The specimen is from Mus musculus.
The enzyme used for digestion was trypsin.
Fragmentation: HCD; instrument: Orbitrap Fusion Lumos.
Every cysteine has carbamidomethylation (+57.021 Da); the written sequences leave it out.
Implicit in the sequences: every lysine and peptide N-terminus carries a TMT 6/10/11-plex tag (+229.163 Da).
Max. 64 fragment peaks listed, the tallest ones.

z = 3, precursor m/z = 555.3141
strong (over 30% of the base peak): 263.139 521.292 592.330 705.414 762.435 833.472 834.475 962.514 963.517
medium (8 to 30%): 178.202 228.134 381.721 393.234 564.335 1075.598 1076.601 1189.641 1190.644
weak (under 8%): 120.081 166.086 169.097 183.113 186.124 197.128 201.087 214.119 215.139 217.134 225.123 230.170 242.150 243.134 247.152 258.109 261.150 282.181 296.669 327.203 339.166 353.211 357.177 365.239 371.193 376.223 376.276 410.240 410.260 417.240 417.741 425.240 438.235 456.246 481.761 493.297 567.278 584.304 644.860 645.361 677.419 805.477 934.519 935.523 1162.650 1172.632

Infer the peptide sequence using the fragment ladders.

With m/z 555.3141 and charge 3+, the precursor has a neutral mass of 1662.920 Da.

Stepping through the y ions from the C-terminus, beginning from water plus a proton (19.018):
y1 166.086: +147.068 = F
y2 263.139: +97.053 = P
y3 376.223: +113.084 = L/I
From: last y ion; to: whole peptide (MH+); difference: 1287.70 = a gap, not read here

From the N-terminus, the b series, with one proton (1.007) as its origin:
b1 393.234: +392.227 = Y with the terminal +229.16
b2 521.292: +128.058 = Q
b3 592.330: +71.038 = A
b4 705.414: +113.084 = L/I
b5 762.435: +57.021 = G
b6 833.472: +71.037 = A
b7 962.514: +129.042 = E
b8 1075.598: +113.084 = L/I
b9 1189.641: +114.043 = N

The complement of y 376.223 lies 99.07 from b 1189.641: V

The spectrum matches YQALGAELNVLPF, whose calculated mass is 1662.918 Da. The steps do not tell L from I, so the letters chosen there are not shown by the ladders.

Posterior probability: 99%
Peak annotations: immonium F (120.081) | y1+ (166.086) | internal-NV-CO (186.124) | internal-AE (201.087) | internal-NV (214.119) | internal-EL-CO (215.139) | internal-EL-H2O (225.123) | internal-LN (228.134) | tag ion (230.170) | internal-ALG (242.150) | internal-EL (243.134) | internal-GAE (258.109) | y2+ (263.139) | internal-LNV (327.203) | internal-ELN-H2O (339.166) | internal-ELN (357.177) | a1+ (365.239) | internal-LGAE (371.193) | y3+ (376.223) | b1+ (393.234) | internal-ELNV (456.246) | a2+ (493.297) | b2+ (521.292) | a3+ (564.335) | b3+ (592.330) | a4+ (677.419) | b4+ (705.414) | b5+ (762.435) | a6+ (805.477) | b6+ (833.472) | b6+ isotope (834.475) | a7+ (934.519) | b7+ (962.514) | b8+ (1075.598) | b9+ (1189.641)